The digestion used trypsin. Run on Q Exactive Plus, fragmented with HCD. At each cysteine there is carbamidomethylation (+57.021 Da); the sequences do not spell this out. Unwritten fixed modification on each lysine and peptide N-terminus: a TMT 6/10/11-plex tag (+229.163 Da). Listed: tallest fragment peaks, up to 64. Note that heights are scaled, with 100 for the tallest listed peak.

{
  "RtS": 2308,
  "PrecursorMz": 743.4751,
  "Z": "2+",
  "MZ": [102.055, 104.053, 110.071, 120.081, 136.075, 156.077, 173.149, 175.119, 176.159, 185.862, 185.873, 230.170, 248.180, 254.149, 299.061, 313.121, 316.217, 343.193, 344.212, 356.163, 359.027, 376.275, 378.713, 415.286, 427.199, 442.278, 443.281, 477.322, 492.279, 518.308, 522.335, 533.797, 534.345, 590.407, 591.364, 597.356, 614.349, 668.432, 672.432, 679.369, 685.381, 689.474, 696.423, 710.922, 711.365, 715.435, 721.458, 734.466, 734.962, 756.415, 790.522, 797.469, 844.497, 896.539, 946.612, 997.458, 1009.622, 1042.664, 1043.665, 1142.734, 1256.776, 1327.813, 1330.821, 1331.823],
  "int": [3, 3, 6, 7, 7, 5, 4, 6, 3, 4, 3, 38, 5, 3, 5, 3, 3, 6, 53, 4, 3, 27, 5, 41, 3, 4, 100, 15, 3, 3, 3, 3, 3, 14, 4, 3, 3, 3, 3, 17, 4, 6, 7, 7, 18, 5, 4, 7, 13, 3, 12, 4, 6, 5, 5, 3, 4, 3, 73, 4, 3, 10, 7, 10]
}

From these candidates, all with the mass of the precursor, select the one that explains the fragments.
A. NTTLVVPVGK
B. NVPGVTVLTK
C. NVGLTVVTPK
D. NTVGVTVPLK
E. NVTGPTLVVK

B.

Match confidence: 99%
Annotation:
mz,ion
230.170,cleaved tag
254.149,internal VPG
316.217,a(1)
344.212,b(1)
376.275,y(1)
415.286,a(2)
443.281,b(2)
477.322,y(2)
522.335,y(8)^2+
590.407,y(3)
597.356,b(4)
668.432,a(5)
689.474,y(4)
696.423,b(5)
734.466,parent-18^2+
734.962,parent-17^2+
790.522,y(5)
797.469,b(6)
896.539,b(7)
946.612,y(7)
1009.622,b(8)
1043.665,y(8)
1142.734,y(9)